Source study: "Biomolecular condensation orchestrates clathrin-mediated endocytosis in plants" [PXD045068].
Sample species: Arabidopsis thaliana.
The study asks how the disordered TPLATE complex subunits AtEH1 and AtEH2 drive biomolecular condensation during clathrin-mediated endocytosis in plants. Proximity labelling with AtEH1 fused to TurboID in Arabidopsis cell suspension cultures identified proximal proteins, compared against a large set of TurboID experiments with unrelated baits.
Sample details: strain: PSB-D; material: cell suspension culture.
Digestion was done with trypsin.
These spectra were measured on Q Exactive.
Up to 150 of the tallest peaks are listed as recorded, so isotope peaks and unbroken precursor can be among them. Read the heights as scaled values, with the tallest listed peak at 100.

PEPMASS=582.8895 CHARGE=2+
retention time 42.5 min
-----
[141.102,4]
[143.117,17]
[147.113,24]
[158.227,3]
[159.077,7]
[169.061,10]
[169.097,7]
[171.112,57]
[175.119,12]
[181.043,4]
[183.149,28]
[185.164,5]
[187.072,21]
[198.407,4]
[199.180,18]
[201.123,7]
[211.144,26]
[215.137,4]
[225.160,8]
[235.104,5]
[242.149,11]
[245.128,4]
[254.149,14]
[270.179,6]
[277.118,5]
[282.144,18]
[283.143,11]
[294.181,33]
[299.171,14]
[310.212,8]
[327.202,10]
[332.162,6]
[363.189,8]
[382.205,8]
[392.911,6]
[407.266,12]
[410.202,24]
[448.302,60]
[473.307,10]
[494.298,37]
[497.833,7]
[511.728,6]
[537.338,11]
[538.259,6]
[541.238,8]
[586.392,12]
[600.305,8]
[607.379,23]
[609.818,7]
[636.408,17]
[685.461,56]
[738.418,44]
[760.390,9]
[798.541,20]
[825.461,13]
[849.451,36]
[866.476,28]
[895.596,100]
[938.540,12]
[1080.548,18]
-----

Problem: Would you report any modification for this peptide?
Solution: No.

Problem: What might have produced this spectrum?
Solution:
  VAVPIVLNVLK (confidence 99%)

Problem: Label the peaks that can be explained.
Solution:
895.60: y8
448.30: y8++
171.11: b2
685.46: y6
147.11: y1
798.54: y7
636.41: int(PIVLNV)
143.12: a2
586.39: y5
537.34: int(PIVLN)
327.20: int(VLN)
473.31: y4
310.21: int(VPI)
497.83: y9++
270.18: b3

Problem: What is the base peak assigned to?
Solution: The identity of the m/z 895.596 peak is y8: the last 8 residues (PIVLNVLK), charge 1+.